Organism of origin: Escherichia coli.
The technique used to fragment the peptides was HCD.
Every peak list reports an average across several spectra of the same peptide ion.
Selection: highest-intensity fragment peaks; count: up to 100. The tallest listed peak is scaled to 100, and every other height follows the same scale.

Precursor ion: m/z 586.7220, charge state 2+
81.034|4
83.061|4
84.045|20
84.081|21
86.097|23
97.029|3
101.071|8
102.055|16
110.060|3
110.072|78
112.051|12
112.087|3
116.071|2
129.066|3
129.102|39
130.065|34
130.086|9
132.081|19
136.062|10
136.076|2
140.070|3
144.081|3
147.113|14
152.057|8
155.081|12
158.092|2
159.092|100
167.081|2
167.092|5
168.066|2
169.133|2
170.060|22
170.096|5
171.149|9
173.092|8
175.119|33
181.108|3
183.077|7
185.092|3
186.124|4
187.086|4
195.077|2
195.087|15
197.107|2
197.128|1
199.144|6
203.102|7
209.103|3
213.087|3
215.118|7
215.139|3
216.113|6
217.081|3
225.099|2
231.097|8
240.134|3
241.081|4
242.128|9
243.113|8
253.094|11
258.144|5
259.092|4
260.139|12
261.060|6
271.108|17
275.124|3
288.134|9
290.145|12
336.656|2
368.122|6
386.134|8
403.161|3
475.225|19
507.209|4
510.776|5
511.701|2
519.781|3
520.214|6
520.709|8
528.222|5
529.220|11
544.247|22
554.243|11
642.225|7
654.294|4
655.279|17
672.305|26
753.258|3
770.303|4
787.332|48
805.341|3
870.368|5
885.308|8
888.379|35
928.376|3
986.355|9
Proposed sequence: WTDQS(ph)GQDR, probability 0.99
Mods: phosphorylation on S5 | Molecular formula: C44H66N15O21P | Matched intensity: 37% | Protein's organism: Escherichia coli
Peaks accounted for:
* 175.119 = y1
* 290.145 = y2
* 475.225 = y4
* 642.225 = y5
* 885.308 = y7
* 986.355 = y8
* 288.134 = b2
* 403.161 = b3
* 158.092 = y1-NH3
* 544.247 = y5-H3PO4
* 672.305 = y6-H3PO4
* 753.258 = y6-NH3
* 336.656 = y6-H3PO4²⁺
* 787.332 = y7-H3PO4
* 888.379 = y8-H3PO4
* 260.139 = a2
* 84.045 = imm. Q-NH3
* 101.071 = imm. Q
* 112.087 = imm. R-NH3
* 159.092 = imm. W